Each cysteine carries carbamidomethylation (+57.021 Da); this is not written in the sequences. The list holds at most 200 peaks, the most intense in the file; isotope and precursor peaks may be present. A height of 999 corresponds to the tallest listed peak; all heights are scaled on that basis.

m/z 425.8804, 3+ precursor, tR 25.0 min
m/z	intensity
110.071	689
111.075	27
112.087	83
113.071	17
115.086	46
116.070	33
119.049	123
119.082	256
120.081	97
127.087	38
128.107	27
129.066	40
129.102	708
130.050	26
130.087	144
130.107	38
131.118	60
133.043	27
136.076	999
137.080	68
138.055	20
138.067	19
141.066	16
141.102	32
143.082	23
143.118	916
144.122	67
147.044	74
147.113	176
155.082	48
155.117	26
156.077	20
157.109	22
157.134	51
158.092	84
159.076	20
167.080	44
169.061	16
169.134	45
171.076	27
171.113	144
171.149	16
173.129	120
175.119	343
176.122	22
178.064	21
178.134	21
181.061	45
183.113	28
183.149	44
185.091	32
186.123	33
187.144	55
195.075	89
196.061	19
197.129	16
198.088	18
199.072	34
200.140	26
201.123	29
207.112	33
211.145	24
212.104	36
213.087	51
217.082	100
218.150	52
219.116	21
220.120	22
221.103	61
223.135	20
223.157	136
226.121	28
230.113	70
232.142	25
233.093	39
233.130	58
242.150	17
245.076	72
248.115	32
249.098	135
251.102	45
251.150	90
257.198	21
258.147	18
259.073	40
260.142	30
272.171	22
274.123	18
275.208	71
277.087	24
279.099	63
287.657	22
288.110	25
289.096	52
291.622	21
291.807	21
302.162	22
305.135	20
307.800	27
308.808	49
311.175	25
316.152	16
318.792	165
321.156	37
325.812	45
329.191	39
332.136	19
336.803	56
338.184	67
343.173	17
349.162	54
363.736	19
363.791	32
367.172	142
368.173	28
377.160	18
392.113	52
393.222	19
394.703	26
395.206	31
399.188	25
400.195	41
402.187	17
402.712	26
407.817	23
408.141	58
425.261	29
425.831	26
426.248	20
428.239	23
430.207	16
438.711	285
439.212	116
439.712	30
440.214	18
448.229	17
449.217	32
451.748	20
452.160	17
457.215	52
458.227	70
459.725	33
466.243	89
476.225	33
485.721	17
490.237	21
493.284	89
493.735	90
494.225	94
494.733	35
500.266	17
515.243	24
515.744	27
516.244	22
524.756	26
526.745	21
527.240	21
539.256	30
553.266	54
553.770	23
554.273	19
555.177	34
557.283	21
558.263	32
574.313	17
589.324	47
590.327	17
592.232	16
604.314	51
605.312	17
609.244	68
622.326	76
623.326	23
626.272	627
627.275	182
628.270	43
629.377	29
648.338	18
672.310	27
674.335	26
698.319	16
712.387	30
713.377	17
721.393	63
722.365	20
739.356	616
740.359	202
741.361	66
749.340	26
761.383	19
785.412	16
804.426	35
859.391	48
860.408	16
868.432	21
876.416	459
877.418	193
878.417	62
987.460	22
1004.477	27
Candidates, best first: {"AVTQHICQYR": 0.99}
Monoisotopic mass: 1274.6190 Da
Backbone bonds with an ion: 8 of 9
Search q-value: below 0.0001
Source protein: Cell cycle and apoptosis regulator 2 (CCAR2, G1T501)
Position in protein: 852-861
Organism: Oryctolagus cuniculus
Precursor neutral mass: 1274.619 Da
Order not fixed by the main ion series: A1-V2
What each peak is: y1 (175.119), y2 (338.184), y3 (466.243), y4 (626.272), y5 (739.356), y6 (876.416), y6++ (438.711), y7 (1004.477), y8++ (553.266), b2 (171.113), y1-H2O (157.109), y1-NH3 (158.092), y2-NH3 (321.156), y3-H2O (448.229), y3-NH3 (449.217), y4-NH3 (609.244), y6-NH3 (859.391), y7-NH3++ (494.225), a2 (143.118), internal VT-CO (173.129), internal VT-H2O (183.113), internal VT (201.123), internal TQ-H2O (212.104), internal HI-CO (223.157), internal TQ (230.113), internal HI (251.150), internal IC (274.123), internal CQ (289.096), internal TQH-H2O (349.162), internal TQH (367.172), internal CQY (452.160), Imm-H (110.071), Imm-R-NH3 (112.087), Imm-C(cam) (133.043), Imm-Y (136.076), Imm-H iso1 (111.075), Imm-Y iso1 (137.080), a2 iso1 (144.122), y1 iso1 (176.122), internal TQH iso1 (368.173), y6++ iso1 (439.212), y6++ iso2 (439.712), y6++ iso3 (440.214), y8++ iso1 (553.770), y8++ iso2 (554.273), y4 iso1 (627.275), y5 iso1 (740.359), y5 iso2 (741.361), y6 iso1 (877.418), y6 iso2 (878.417)
Probable second peptide in the scan: YDEM(ox)VESMKK, 3+, precursor 425.86. Ions: y1 (147.113), y2 (275.208), b2 (279.099), b3 (408.141), y4 (493.284), b4 (555.177), y5 (622.326), y6 (721.393), y7 (868.432)

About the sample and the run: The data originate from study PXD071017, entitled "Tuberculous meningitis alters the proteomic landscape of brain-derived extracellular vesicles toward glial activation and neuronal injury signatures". Taxon: Oryctolagus cuniculus. The protease used was trypsin. Acquisition was done on Orbitrap Exploris 240.